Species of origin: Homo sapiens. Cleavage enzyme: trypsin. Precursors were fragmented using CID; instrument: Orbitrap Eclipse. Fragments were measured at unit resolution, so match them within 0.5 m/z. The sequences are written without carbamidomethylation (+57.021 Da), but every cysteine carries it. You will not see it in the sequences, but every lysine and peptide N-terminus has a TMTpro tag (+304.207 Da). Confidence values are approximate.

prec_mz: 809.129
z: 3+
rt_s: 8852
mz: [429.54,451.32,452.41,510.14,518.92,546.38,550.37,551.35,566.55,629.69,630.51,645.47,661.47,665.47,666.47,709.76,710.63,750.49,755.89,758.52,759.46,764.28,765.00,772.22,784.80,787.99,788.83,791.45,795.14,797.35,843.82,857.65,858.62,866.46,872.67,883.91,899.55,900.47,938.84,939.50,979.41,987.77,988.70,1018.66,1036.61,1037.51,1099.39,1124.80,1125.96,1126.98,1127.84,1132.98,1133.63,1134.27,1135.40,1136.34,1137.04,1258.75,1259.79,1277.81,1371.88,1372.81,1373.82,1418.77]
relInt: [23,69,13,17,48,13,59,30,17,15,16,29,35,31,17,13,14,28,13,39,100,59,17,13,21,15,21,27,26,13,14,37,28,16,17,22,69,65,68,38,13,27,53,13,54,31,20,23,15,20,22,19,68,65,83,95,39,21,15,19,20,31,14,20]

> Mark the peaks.
y1 at 451.32 | y1 13C at 452.41 | y6 2+ at 518.92 | b2 at 546.38 | y2 at 550.37 | b3 at 645.47 | y9 2+ at 661.47 | y3 at 665.47 | y3 13C at 666.47 | b4 at 758.52 | b11 2+ at 764.28 | y11 2+ at 784.80 | b5 at 857.65 | y5 at 899.55 | b14 2+ at 938.84 | y6-H2O at 1018.66 | y6 at 1036.61 | y6 13C at 1037.51 | b9-H2O at 1258.75 | b9-H2O 13C at 1259.79

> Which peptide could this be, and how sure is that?
LQVIVCSATLHSFDVK (0.99)

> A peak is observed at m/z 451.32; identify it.
m/z 451.32 is y1: the last residue (K), charge 1+.

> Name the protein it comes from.
ATP-dependent RNA helicase DDX1 (DDX1, Q92499), residues 401 to 416.

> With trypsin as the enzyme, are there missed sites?
It has none.